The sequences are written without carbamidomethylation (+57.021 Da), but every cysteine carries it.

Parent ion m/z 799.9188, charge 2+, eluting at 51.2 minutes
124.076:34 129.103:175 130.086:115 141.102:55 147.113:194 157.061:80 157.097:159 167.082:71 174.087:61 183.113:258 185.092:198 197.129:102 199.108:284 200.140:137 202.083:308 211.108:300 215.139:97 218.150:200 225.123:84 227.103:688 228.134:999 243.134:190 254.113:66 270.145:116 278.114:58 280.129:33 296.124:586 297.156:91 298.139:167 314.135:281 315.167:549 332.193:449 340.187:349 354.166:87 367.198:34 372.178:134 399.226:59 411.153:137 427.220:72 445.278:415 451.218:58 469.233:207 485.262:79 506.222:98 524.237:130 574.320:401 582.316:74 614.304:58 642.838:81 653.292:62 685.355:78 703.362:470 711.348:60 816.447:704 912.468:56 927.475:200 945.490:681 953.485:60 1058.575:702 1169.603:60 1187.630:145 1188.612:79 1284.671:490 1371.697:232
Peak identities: y1 +K at 147.113, y2 +A at 218.150, y3 +N at 332.193, y4 +L at 445.278, y5 +E at 574.320, y6 +E at 703.362, y7 +L at 816.447, y8 +E at 945.490, y9 +L at 1058.575, y11 +PE at 1284.671, y11^2 at 642.838, y12 +S at 1371.697, b2 +IN at 228.134, b3 +S at 315.167, y1-H2O at 129.103, y1-NH3 at 130.086, y6-H2O at 685.355, y8-H2O at 927.475, y10-H2O at 1169.603, b2-NH3 at 211.108, b3-H2O at 297.156, b3-NH3 at 298.139, b5-NH3 at 524.237, a2 at 200.140, int SP-CO at 157.097, int SP-H2O at 167.082, int NS-CO at 174.087, int SP at 185.092, int PE-CO at 199.108, int NS at 202.083, int EL-CO at 215.139, int EL-H2O at 225.123, int PE at 227.103, int EL at 243.134, int SPE-H2O at 296.124, int SPE at 314.135, int PEL at 340.187, int ELE-H2O at 354.166, int ELE at 372.178, int SPEL at 427.220, int PELE at 469.233, int ELEL at 485.262, int PELEL at 582.316
Assignment: INSPELELEELNAK
Estimated probability: 0.99
Not ruled out: none found
Molecular formula: C69H115N17O26
Monoisotopic mass: 1597.8199 Da
Error: +2.0 ppm
From protein: [Pyruvate dehydrogenase (acetyl-transferring)] kinase isozyme 1, mitochondrial (PDK1, Q15118)
Species: Homo sapiens
Residues the ladder does not order: I1-N2, P4-E5

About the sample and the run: The sample is from Homo sapiens. MS2 fragmentation method: HCD.